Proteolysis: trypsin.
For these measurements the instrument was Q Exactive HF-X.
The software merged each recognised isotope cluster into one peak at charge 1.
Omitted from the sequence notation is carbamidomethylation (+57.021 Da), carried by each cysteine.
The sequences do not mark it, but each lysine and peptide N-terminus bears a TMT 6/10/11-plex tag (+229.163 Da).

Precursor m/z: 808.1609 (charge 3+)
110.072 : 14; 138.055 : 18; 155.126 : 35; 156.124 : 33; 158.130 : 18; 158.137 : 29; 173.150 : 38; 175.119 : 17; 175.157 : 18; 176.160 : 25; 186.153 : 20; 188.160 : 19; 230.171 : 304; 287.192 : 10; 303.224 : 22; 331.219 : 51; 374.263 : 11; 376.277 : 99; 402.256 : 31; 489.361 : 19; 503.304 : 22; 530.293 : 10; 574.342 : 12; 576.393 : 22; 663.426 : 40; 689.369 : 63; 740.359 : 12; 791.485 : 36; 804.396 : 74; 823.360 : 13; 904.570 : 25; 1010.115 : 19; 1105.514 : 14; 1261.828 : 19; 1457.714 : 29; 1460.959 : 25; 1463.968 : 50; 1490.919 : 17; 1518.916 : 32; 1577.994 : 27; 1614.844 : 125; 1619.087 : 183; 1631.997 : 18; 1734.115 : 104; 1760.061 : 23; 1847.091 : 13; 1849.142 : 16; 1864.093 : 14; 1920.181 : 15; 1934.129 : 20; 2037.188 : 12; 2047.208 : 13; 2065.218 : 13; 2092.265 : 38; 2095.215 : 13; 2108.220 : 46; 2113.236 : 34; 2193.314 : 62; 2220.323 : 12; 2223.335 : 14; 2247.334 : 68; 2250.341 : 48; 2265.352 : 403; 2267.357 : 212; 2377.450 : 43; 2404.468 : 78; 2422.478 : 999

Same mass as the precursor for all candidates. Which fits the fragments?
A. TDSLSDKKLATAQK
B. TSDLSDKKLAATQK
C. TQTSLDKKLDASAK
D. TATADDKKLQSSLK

Answer D: TATADDKKLQSSLK.

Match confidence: near certain, 99%
Peak assignments:
376.277 → y1
489.361 → y2
576.393 → y3
663.426 → y4
791.485 → y5
904.570 → y6
1261.828 → y7
1619.087 → y8
1734.115 → y9
1849.142 → y10
1920.181 → y11
2092.265 → y13
331.219 → b1
402.256 → b2
503.304 → b3
574.342 → b4
689.369 → b5
804.396 → b6
1518.916 → b8
1631.997 → b9
1760.061 → b10
1847.091 → b11
1934.129 → b12
2047.208 → b13
303.224 → a1
374.263 → a2
1490.919 → a8
2422.478 → p
230.171 → cleaved tag